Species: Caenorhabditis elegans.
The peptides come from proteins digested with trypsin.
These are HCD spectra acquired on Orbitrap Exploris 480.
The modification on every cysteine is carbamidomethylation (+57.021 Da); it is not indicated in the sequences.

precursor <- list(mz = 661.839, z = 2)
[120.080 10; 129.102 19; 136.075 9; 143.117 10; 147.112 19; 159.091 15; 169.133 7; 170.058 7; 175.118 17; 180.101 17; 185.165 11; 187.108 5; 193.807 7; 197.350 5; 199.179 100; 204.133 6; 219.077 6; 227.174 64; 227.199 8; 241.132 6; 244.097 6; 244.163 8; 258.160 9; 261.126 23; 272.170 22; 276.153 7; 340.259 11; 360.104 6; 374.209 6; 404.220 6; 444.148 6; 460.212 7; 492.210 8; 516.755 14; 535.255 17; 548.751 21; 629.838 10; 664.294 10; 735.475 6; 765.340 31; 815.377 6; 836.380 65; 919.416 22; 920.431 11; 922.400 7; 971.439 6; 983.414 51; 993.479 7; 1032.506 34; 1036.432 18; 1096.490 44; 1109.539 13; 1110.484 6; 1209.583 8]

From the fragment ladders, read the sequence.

Precursor m/z 661.839 at 2+ works out to 1321.663 Da neutral mass.

The y series goes from the C-terminus, and its starting value is water plus a proton (19.018):
y1 147.112: +128.094 = K
y2 276.153: +129.041 = E
y4 535.255: +259.102 = possibly C(+57.02) + V, or M + Q
y5 664.294: +129.039 = E
y6 765.340: +101.046 = T
y7 836.380: +71.040 = A
y8 983.414: +147.034 = M(+15.99)
y9 1096.490: +113.076 = L/I
y10 1209.583: +113.093 = L/I
Going from the last y ion to the whole peptide (MH+): 113.09 = L/I

The b series is read from the N-terminus and starts from a proton (1.007):
b2 227.174: +226.167 = possibly L/I + L/I
b3 340.259: +113.085 = L/I

These singly charged ions give only part of the sequence: LLLM(+15.99)ATE[gap 259.102]EK. Any L could be I.

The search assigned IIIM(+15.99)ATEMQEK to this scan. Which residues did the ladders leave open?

MQ accounts for the 259.102 gap (calc. 259.099).
Peptide mass: 1321.662 Da (calculated).

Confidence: 99%
Peak annotations: 129.102 y1-H2O, 147.112 y1, 199.179 a2, 219.077 internal M(+15.99)A, 227.174 b2, 261.126 internal IM(+15.99), 276.153 y2, 340.259 b3, 374.209 internal IIM(+15.99), 460.212 y8-CH4SO 2+, 492.210 y8 2+, 516.755 y9-CH4SO 2+, 535.255 y4, 548.751 y9 2+, 629.838 precursor-CH4SO 2+, 664.294 y5, 765.340 y6, 836.380 y7, 919.416 y8-CH4SO, 983.414 y8, 1096.490 y9, 1209.583 y10